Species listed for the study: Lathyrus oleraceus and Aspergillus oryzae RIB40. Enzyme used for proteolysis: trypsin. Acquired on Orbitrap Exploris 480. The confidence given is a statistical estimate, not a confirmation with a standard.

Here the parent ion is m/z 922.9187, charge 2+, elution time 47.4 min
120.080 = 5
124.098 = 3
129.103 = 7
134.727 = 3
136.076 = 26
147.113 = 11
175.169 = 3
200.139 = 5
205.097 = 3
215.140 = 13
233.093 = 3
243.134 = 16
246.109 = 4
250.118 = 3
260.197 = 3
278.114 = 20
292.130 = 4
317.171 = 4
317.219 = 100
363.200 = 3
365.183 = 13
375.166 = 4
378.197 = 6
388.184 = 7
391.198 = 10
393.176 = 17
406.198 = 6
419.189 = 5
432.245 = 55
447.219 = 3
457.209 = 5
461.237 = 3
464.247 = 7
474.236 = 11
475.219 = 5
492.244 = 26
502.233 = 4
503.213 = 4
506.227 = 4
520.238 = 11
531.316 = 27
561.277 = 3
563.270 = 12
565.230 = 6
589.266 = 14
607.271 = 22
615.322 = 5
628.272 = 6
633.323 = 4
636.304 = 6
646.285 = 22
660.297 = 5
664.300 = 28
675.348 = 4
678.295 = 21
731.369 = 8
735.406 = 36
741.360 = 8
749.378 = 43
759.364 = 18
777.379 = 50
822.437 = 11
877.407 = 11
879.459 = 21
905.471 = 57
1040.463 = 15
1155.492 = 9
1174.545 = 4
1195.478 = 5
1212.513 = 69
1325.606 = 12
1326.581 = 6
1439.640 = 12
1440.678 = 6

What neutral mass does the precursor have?
1843.823 Da. Working: subtract the proton mass 1.00728 from the m/z, then multiply by 2.

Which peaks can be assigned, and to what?
  1212.513 y_12
  136.076 Y immonium
  492.244 y_5
  243.134 b_2
  1040.463 y_10
  215.140 a_2
  1439.640 y_14
  1325.606 y_13
  474.236 y_5-H2O
  520.238 b_4
  877.407 y_9
  147.113 y_1
  391.198 LYN internal
  1155.492 y_11
  388.184 b_3-H2O
  129.103 y_1-H2O
  406.198 b_3
  378.197 y_4
  475.219 y_5-NH3
  660.297 y_7-H2O
  615.322 b_5-H2O
  1195.478 y_12-NH3
  503.213 b_4-NH3
  633.323 b_5
  502.233 b_4-H2O

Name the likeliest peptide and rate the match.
{"ELYNIGDYQADANSGSK": 0.99}

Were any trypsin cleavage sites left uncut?
Count: 0.

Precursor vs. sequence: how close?
The error is +0.2 ppm, given a calculated m/z of 922.9185.

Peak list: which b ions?
b2, b3, b4 and b5.

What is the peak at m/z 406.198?
The peak at m/z 406.198 is b_3: the first 3 residues (ELY), charge 1+.